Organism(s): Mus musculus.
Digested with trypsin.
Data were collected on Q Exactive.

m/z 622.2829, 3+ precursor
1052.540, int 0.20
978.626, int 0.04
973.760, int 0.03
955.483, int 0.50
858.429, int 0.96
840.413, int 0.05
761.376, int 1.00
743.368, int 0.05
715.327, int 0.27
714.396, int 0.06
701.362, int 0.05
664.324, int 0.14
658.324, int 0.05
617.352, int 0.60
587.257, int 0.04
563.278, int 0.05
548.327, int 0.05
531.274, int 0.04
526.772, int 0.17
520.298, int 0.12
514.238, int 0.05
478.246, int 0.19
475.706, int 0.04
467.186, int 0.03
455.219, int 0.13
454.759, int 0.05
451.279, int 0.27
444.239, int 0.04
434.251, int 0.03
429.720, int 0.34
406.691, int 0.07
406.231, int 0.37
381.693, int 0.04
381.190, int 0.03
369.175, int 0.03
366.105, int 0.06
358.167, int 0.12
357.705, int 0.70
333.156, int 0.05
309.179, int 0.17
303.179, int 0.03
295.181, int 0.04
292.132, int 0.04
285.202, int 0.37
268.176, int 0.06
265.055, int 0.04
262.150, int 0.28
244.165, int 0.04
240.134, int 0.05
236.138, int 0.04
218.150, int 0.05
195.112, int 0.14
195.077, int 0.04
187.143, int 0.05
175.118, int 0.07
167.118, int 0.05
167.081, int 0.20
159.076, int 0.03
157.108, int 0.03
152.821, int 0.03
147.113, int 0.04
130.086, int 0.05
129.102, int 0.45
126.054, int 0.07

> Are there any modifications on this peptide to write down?
The answer is yes: phosphorylation on S4 and phosphorylation on S6.

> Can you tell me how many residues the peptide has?
Number of residues: 16.

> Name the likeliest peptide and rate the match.
RKPS[+79.9663]PS[+79.9663]PPPPTATESR
Conf.: secure
Alternative assignments: none found

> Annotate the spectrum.
175.12 y1
262.15 y2
563.28 y5
664.32 y6
761.38 y7
381.19 y7^2
858.43 y8
429.72 y8^2
955.48 y9
478.25 y9^2
1052.54 y10
526.77 y10^2
285.20 b2
157.11 y1-H2O
743.37 y7-H2O
840.41 y8-H2O
268.18 b2-NH3
451.28 b4-H3PO4
548.33 b5-H3PO4
715.33 b6-H3PO4
358.17 b6-H3PO4^2
406.69 b7-H3PO4^2
455.22 b8-H3PO4^2
167.12 internal PP-CO
195.11 internal PP